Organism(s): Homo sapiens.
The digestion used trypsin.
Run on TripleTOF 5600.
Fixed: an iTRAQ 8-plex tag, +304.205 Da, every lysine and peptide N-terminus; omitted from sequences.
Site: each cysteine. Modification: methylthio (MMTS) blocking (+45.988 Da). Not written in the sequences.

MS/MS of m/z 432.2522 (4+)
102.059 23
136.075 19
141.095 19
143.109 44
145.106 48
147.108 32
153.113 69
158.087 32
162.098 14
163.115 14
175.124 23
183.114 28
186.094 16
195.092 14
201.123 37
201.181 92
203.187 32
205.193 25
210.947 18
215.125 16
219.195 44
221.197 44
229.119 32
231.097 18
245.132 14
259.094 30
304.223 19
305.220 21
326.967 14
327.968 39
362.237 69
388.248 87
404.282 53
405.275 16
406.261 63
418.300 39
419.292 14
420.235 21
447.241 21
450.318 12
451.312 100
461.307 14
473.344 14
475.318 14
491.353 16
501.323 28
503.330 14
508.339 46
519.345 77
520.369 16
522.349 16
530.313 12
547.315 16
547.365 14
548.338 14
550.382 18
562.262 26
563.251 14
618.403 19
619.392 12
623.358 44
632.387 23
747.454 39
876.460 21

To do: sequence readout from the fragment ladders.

From precursor m/z 432.2522 and charge 4+, the neutral mass comes to 1724.980 Da.

y ladder from the C-terminus, baseline water + proton = 19.018:
y1 451.312: +432.294 = K(+304.21)
y2 508.339: +57.027 = G
y3 623.358: +115.019 = D
Delta (MH+ - last y): 1102.63 = a gap that this step does not resolve

b ladder as read from the N-terminus, with a proton (1.007) as the base:
b1 406.261: +405.254 = T with the terminal +304.21
b2 519.345: +113.084 = L/I
b3 618.403: +99.058 = V
b4 747.454: +129.051 = E

Joining the ladders at b 747.454 and y 623.358: 356.18 = a gap that this step does not resolve

That gives TLVE(356.18 Da)DGK; these steps do not settle the rest. L stands for leucine or isoleucine, which have the same mass.

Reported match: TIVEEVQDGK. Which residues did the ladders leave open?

The gap of 356.18 is EVQ, calculated 356.170.
Peptide mass: 1724.977 Da (calculated).

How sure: 0.99
Peak annotations: b1 (406.26); y1 (451.31); a2 (491.35); y2 (508.34); b2 (519.35); b3 (618.40); y3 (623.36); b4 (747.45)